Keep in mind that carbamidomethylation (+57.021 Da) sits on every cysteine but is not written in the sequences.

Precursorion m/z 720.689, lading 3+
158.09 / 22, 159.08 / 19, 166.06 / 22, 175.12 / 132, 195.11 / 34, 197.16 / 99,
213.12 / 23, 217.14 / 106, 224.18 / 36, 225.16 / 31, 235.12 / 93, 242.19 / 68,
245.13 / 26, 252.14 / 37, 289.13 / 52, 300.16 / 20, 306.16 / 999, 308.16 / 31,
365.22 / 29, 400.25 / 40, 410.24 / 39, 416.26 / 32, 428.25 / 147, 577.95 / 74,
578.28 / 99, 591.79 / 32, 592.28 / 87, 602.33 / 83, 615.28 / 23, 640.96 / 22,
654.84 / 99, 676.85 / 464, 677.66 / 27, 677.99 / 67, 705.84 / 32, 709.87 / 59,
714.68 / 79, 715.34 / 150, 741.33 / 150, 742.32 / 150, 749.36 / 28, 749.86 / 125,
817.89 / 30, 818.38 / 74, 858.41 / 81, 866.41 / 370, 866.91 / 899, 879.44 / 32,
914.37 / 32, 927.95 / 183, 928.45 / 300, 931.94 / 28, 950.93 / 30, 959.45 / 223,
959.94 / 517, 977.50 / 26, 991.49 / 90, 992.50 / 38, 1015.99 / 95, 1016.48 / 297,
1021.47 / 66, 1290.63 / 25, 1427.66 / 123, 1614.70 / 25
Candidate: KLGEPHSIDRLGDASYN(+0.98)MR
Conf.: confident, 99%
Molecular formula: C91H146N28O31S | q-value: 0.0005 | Species: Caulobacter vibrioides | Precursor neutral mass: 2159.045 Da
Assignments: 175.12 y1+, 306.16 y2+, 742.32 y6+, 914.37 y8+, 592.28 y10++, 749.86 y13++, 818.38 y14++, 866.91 y15++, 959.94 y17++, 1016.48 y18++, 677.99 y18+++, 242.19 b2+, 428.25 b4+, 977.50 b9+, 709.87 b13++, 927.95 b17++, 158.09 y1-NH3+, 289.13 y2-NH3+, 741.33 y13-NH3++, 858.41 y15-NH3++, 950.93 y17-H2O++, 224.18 b2-H2O+, 225.16 b2-NH3+, 410.24 b4-H2O+, 400.25 a4+, 714.68 parent-H2O+++, 159.08 int AS, 235.12 int PH, 300.16 int LGE, 928.45 b17++ isotope

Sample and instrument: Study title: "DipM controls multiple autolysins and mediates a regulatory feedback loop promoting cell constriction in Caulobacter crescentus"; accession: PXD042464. Sample organism: Caulobacter vibrioides. Sample conditions: strain: NA1000 derivative; material: cells; extract: anti-FLAG co-immunoprecipitation after formaldehyde crosslinking. Digestion of the proteins employed trypsin. MS/MS on Q Exactive Plus, fragmentation by HCD.